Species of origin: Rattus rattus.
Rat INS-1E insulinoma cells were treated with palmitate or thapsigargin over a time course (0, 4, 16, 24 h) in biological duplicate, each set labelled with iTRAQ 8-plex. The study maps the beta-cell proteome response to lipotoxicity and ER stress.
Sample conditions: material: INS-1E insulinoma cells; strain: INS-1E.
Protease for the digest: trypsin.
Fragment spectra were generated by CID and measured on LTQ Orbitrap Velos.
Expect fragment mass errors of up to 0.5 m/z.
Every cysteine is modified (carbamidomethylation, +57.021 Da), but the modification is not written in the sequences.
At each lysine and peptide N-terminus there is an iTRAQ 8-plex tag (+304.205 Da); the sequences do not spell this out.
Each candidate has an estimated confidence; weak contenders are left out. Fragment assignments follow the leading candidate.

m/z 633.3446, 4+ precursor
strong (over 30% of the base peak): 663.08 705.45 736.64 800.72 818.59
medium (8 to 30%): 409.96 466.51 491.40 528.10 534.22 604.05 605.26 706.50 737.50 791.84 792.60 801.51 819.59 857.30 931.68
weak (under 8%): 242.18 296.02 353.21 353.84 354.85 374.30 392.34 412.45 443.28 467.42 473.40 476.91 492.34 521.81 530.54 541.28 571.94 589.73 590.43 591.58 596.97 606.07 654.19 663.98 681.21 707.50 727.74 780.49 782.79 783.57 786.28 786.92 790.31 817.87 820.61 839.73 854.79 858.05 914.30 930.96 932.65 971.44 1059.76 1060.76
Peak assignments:
- y3++ +TKR, 354.85
- y4++ +D, 412.45
- y5++ +E, 476.91
- y8++ +DQE, 663.08
- y9++ +F, 736.64
- y10++ +Q, 800.72
- y10+++, 534.22
- y11++ +I, 857.30
- b1 +S, 392.34
- b2 +V, 491.40
- b4 +VD, 705.45
- b5 +L, 818.59
- b5++, 409.96
- b6 +I, 931.68
- b6++, 466.51
- b7 +Q, 1059.76
- b8++ +F, 604.05
- b2 isotope, 492.34
- b4 isotope, 706.50
- b5 isotope, 819.59
- b6 isotope, 932.65
- b7 isotope, 1060.76
Sequence: SVVDLIQFDQEEDTKR, 99%
Modified residues: only the fixed ones
Theoretical neutral mass: 2529.3536 Da
Explained intensity: 72%
Protein match: Ufm1-specific protease 2 (Ufsp2, Q5XIB4)
Residues: 75-90
Measured neutral mass: 2529.349 Da
Order not fixed by the main ion series: V3-D4, D9-E11, T14-R16